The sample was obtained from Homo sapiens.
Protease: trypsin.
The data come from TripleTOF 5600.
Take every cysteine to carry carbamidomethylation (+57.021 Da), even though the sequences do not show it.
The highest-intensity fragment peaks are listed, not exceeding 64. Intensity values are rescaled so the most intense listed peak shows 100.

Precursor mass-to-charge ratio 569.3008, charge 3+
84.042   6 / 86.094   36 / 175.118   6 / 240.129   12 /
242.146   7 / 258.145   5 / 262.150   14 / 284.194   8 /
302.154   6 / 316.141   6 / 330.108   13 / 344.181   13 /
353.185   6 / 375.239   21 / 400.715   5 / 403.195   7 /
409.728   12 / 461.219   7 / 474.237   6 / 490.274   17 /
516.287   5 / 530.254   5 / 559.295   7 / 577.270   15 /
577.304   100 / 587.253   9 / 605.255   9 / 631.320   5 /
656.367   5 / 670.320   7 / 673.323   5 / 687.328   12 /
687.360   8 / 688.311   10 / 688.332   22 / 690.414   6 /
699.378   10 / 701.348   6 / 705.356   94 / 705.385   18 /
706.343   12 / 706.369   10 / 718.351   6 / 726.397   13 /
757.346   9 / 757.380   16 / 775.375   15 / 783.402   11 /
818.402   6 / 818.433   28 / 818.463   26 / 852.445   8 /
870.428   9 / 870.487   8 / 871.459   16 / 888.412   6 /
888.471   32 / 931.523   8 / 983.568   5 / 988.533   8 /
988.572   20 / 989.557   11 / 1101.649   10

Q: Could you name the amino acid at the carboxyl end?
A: R (arginine).

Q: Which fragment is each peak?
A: 577.304 [y5] | 705.356 [y6] | 86.094 [imm(L/I)] | 818.433 [y7] | 688.332 [y6-NH3] | 375.239 [y3] | 577.270 [a6] | 775.375 [b8] | 262.150 [y2] | 344.181 [y6-H2O++] | 409.728 [y7++] | 605.255 [b6] | 870.428 [b9-H2O] | 587.253 [b6-H2O] | 757.346 [b8-H2O] | 931.523 [y8] | 988.533 [y9] | 175.118 [y1] | 718.351 [b7] | 302.154 [int MLG] | 353.185 [y6++] | 258.145 [b3] | 400.715 [y7-H2O++]

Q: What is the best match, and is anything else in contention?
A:
1. GSLDTMLGLLQSDLSR | 0.99